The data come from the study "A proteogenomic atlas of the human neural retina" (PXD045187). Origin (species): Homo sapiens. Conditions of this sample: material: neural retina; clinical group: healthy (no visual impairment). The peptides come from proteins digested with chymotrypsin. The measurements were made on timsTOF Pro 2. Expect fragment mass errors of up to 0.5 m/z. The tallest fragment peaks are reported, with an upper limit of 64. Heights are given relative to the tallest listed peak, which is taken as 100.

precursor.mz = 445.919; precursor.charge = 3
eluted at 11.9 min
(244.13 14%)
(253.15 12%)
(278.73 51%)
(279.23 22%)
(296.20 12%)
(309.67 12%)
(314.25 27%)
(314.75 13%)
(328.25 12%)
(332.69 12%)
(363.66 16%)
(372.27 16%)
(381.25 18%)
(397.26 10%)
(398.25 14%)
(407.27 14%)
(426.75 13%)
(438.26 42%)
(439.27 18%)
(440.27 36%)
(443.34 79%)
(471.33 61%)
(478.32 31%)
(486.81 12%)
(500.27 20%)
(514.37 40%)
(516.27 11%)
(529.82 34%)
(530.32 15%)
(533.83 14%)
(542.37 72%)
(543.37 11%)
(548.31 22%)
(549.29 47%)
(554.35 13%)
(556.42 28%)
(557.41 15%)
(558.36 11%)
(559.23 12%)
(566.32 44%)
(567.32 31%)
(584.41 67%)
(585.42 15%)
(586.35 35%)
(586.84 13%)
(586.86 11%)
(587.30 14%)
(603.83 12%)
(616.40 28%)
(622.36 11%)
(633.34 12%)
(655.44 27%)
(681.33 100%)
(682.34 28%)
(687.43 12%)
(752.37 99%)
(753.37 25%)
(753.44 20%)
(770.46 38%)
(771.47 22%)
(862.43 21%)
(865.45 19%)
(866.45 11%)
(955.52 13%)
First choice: RKSVLADQGKSF
ID confidence: 0.99
PTMs: none; Molecular formula: C58H98N18O18; Calculated monoisotopic mass: 1334.7306 Da; Explained intensity: 55%; Bond coverage: 8 of 11; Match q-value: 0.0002; Protein match: Bcl-2-associated transcription factor 1 (BCLAF1, Q9NYF8); Location: 412-423; Stretches of unproven order: R1-S3, S11-F12
Peak assignments:
(244.13 14%) = ?
(253.15 12%) = y2
(278.73 51%) = ?
(279.23 22%) = ?
(296.20 12%) = ?
(309.67 12%) = ?
(314.25 27%) = ?
(314.75 13%) = ?
(328.25 12%) = b6++
(332.69 12%) = ?
(363.66 16%) = ?
(372.27 16%) = b3
(381.25 18%) = y3
(397.26 10%) = ?
(398.25 14%) = ?
(407.27 14%) = ?
(426.75 13%) = ?
(438.26 42%) = y4
(439.27 18%) = ?
(440.27 36%) = precursor-H2O+++
(443.34 79%) = ?
(471.33 61%) = b4
(478.32 31%) = b9++
(486.81 12%) = ?
(500.27 20%) = ?
(514.37 40%) = ?
(516.27 11%) = ?
(529.82 34%) = ?
(530.32 15%) = ?
(533.83 14%) = ?
(542.37 72%) = b10++
(543.37 11%) = ?
(548.31 22%) = y5-H2O
(549.29 47%) = y5-NH3
(554.35 13%) = ?
(556.42 28%) = a5
(557.41 15%) = ?
(558.36 11%) = ?
(559.23 12%) = ?
(566.32 44%) = y5
(567.32 31%) = ?
(584.41 67%) = b5
(585.42 15%) = b5 isotope
(586.35 35%) = ?
(586.84 13%) = ?
(586.86 11%) = ?
(587.30 14%) = ?
(603.83 12%) = ?
(616.40 28%) = ?
(622.36 11%) = ?
(633.34 12%) = ?
(655.44 27%) = b6
(681.33 100%) = y6
(682.34 28%) = y6 isotope
(687.43 12%) = ?
(752.37 99%) = y7
(753.37 25%) = y7 isotope
(753.44 20%) = ?
(770.46 38%) = b7
(771.47 22%) = b7 isotope
(862.43 21%) = ?
(865.45 19%) = y8
(866.45 11%) = y8 isotope
(955.52 13%) = b9